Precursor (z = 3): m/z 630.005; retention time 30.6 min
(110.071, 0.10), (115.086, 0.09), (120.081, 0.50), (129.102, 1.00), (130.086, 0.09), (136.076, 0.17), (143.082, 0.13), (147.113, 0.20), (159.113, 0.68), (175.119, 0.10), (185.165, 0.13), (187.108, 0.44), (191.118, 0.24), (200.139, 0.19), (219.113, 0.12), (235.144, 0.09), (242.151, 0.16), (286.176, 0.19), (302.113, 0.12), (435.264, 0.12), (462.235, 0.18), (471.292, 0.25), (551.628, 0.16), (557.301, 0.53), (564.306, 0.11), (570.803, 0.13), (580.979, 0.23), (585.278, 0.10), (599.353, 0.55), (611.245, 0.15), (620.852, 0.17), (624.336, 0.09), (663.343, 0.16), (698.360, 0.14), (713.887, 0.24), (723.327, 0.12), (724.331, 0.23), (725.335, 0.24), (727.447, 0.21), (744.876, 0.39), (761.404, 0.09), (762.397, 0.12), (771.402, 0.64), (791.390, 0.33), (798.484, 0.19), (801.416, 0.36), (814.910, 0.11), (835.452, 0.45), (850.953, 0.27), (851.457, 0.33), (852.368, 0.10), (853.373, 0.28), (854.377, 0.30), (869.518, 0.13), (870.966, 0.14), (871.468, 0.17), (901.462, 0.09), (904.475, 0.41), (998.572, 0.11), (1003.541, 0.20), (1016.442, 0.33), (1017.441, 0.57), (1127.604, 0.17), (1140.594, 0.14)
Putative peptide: FAKDWLEEAAKGAPNLK
Confidence: 0.99
Modified residues: none
Calculated mass: 1886.9890 Da
Cleavages seen: 14 of 16
From protein: Ketol-acid reductoisomerase (NADP(+)) (ilvC, B2URB8)
Position in protein: 285-301
Observed mass: 1886.993 Da
Marked peaks:
y1-18: 129.102
y14^2: 771.402
y6: 599.353
y15^3: 557.301
imm(F): 120.081
y15^2: 835.452
y4: 471.292
y13^2: 713.887
a2: 191.118
y16^3: 580.979
y7: 727.447
y1: 147.113
y8: 798.484
b4: 462.235
y12^2: 620.852
y16^2+i: 871.468
y11: 1127.604
y16^2: 870.966
y9: 869.518
y9^2: 435.264
b2: 219.113
y14-18^2: 762.397
y10: 998.572
b15^2: 814.910
y11^2: 564.306
y1-17: 130.086
b6: 761.404
prec-17^3: 624.336

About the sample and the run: The sample was taken from Akkermansia muciniphila ATCC BAA-835. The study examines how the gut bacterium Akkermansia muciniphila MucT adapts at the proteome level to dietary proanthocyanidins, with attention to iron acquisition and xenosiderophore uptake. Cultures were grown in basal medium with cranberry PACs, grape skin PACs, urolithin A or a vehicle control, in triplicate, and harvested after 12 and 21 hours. Conditions of this sample: strain: MucT (ATCC BAA-835); material: cells; medium: basal medium; treatment: vehicle control; time: 12 h. Protein digestion was performed with trypsin. Instrument and fragmentation method: Orbitrap Exploris 480, HCD.